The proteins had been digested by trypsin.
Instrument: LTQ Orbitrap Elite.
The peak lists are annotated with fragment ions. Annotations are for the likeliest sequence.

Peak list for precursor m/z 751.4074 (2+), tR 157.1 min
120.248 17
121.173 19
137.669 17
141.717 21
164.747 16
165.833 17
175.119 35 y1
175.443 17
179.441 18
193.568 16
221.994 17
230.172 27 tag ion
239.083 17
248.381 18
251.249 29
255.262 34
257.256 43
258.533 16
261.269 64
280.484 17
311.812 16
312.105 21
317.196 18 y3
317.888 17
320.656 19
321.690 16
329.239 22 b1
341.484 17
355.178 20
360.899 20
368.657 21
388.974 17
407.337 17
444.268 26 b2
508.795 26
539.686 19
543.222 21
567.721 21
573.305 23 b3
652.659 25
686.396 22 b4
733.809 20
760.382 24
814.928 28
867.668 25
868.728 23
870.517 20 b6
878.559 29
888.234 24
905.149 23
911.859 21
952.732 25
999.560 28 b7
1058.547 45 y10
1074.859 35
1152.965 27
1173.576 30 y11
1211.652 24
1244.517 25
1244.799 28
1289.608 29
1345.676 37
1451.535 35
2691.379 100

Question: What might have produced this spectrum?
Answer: (+229.16)-VDELLAEADAAR
Confidence: secure

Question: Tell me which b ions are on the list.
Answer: b1, b2, b3, b4, b6 and b7.

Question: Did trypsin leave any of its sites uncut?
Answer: No site was missed.